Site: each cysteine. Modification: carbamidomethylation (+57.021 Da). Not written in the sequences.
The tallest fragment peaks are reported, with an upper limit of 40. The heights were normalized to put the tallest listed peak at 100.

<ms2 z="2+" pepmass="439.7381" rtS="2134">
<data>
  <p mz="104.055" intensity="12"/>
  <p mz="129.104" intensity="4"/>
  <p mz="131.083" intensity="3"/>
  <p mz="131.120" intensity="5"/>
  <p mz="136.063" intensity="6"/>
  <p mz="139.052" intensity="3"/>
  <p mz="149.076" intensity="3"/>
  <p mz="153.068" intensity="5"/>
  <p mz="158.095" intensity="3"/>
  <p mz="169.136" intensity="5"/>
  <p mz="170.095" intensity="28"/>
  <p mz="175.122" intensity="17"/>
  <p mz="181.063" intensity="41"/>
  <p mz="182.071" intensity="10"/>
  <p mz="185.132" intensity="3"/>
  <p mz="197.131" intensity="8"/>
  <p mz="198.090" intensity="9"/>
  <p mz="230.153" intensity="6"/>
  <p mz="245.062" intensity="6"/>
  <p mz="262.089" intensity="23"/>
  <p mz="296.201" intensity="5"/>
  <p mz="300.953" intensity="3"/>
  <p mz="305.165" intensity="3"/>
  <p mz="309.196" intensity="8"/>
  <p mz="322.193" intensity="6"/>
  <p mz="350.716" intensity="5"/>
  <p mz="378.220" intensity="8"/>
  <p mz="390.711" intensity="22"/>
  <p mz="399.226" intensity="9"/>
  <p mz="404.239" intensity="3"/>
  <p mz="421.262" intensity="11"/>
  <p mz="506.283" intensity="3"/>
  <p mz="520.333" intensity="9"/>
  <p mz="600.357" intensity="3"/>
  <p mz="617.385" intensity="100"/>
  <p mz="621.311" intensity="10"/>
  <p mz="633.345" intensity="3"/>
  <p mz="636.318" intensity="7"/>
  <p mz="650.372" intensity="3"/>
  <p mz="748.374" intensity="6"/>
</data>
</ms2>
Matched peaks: 175.12 y1 | 322.19 y2 | 421.26 y3 | 520.33 y4 | 617.39 y5 | 309.20 y5^2 | 262.09 b2 | 158.10 y1-17 | 305.17 y2-17 | 404.24 y3-17 | 600.36 y5-17 | 198.09 b2-64 | 245.06 b2-17 | 169.14 internal PV-28 | 197.13 internal PV | 296.20 internal PVV | 104.06 imm. M
Proposed peptide: NM(ox)PVVFR
Chance of being right: 99%
Formula: C39H63N11O10S
Explained intensity: 54%
Backbone bonds with an ion: 5 of 6
Source protein: Alpha-ketoacid dehydrogenase subunit beta (pdhB, A0A1D2LSI4)
Location: 110-116
Organism: Brochothrix thermosphacta
Order not fixed by the main ion series: N1-M2

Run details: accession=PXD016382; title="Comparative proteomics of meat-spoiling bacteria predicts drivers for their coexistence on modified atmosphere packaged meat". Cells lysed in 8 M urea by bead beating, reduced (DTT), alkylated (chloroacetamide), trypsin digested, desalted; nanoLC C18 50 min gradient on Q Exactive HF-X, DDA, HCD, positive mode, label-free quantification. Conditions of this sample: material: bacterial cells; medium: meat simulation medium; time: exponential growth phase. Peptides were produced with trypsin as the protease. Instrument: Q Exactive HF-X, HCD.